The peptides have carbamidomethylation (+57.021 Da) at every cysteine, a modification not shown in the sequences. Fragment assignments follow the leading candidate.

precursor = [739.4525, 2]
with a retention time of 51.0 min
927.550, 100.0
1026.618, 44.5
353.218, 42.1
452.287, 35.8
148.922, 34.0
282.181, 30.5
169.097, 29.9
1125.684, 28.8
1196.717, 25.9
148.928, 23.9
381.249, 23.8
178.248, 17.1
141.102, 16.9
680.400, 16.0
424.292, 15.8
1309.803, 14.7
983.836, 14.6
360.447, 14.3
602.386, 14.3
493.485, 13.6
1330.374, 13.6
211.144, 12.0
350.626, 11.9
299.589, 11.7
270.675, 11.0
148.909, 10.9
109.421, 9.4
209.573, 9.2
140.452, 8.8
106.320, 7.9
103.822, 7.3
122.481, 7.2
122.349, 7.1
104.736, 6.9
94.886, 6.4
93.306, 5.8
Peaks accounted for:
a2+ 141.10
b2+ 169.10
int(PL) 211.14
b3+ 282.18
b4+ 353.22
int(PLAV) 381.25
a5+ 424.29
b5+ 452.29
y5+ 602.39
int(PLDIQL) 680.40
y8+ 927.55
y9+ 1026.62
y10+ 1125.68
y11+ 1196.72
y12+ 1309.80
Candidate: APLAVVPLDIQLTK
Conf.: highly likely, 90%
Mods: none
Precursor mass error: -0.8 ppm
Cleavages seen: 6 of 13
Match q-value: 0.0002
Protein: Endonuclease MutS2 (mutS2, A0AAD1F8H9)
Location: 337-350
Peptide ends: one end was not made by the enzyme
Order taken from the database: A1-P2, P7-D9, I10-K14

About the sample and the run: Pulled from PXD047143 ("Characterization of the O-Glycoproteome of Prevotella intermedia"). This sample is of Prevotella intermedia ATCC 25611 = DSM 20706 origin. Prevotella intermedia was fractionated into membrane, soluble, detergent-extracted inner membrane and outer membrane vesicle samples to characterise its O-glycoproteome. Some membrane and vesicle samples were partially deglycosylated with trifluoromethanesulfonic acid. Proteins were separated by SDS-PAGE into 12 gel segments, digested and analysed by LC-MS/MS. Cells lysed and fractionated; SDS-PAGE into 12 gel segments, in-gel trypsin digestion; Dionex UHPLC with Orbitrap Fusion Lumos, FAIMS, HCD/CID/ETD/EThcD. Conditions of this sample: strain: ATCC 25611. Digested with trypsin. Acquisition was done on Orbitrap Fusion Lumos.